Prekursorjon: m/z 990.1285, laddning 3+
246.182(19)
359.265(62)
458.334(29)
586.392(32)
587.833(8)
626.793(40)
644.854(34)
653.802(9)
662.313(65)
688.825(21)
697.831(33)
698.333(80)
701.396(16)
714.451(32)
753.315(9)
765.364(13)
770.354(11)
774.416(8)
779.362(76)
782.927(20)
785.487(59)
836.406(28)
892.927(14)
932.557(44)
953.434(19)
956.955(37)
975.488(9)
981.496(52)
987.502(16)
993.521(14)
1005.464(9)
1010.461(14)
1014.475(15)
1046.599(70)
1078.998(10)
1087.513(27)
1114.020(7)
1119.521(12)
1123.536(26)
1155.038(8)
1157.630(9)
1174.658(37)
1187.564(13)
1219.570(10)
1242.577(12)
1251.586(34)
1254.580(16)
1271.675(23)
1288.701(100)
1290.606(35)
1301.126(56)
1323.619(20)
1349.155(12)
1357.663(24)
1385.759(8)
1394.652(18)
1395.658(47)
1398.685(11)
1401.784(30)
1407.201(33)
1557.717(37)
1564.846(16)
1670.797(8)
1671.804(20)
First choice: SGMLAAEAAFGALHEGLNM[Oxidation]NTYWDNLR (confidence 60%); another sequence or form (confidence 40%)
Marked peaks: y17++ at 1010.461 | y19++ at 1119.521 | y20++ at 1155.038 | y21++ at 1219.570 | y23++ at 1290.606 | y21-CH4SO++ at 1187.564

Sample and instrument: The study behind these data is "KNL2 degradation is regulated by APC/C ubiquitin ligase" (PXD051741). Sample species: Arabidopsis thaliana. Experimental condition: extract: IgG bead affinity purification, in-gel tryptic digest. enzyme=trypsin. Data were collected on maXis.